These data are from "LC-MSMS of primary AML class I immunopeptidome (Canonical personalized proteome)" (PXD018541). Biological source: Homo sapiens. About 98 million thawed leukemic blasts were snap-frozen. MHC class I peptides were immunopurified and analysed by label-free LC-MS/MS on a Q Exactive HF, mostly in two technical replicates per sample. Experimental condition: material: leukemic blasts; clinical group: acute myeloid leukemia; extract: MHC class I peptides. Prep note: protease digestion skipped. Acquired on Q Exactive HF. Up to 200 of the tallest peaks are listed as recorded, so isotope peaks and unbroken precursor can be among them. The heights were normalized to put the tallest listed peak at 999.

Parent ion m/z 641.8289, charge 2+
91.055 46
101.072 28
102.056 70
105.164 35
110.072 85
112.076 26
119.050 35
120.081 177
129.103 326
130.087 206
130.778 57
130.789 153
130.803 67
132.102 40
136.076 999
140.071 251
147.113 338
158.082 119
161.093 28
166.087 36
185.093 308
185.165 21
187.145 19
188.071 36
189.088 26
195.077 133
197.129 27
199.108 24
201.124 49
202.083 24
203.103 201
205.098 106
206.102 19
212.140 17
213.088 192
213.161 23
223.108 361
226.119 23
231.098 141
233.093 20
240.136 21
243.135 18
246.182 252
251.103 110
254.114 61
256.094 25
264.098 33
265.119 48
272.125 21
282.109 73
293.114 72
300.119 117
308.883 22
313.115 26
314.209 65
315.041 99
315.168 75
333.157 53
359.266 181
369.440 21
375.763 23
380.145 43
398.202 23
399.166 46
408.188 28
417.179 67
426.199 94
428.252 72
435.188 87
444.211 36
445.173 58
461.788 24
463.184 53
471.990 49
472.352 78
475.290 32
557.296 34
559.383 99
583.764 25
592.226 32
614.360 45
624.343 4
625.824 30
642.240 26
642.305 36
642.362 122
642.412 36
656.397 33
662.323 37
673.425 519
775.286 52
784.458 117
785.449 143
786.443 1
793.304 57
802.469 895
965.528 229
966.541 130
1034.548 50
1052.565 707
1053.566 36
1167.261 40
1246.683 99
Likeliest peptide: ETSYENSLLVK (0.99)
Chemical formula: C56H91N13O21; Monoisotopic mass: 1281.6452 Da; Precursor mass error: -1.6 ppm; Matched intensity: 67%; Bond coverage: 9 of 10; Taxon: Homo sapiens; Observed mass: 1281.643 Da; Order not fixed by the main ion series: E1-T2
Matched peaks: 102.056 a1+, 129.103 y1-H2O+, 130.087 y1-NH3+, 136.076 imm(Y), 147.113 y1+, 161.093 TS-CO internal, 185.165 LV-CO internal, 189.088 TS internal, 201.124 SL internal, 202.083 NS internal, 203.103 a2+, 213.088 b2-H2O+, 213.161 LV internal, 223.108 SY-CO internal, 231.098 b2+, 233.093 SY-H2O internal, 246.182 y2+, 251.103 SY internal, 265.119 YE-CO internal, 293.114 YE internal, 300.119 b3-H2O+, 314.209 SLL internal, 315.168 NSL internal, 359.266 y3+, 380.145 SYE internal, 428.252 NSLL internal, 444.211 ENSL internal, 463.184 b4-H2O+, 472.352 y4+, 559.383 y5+, 592.226 b5-H2O+, 656.397 y6-NH3+, 673.425 y6+, 784.458 y7-H2O+, 785.449 y7-NH3+, 793.304 b7-H2O+, 802.469 y7+, 965.528 y8+, 1034.548 y9-H2O+, 1052.565 y9+, 1053.566 y9+ isotope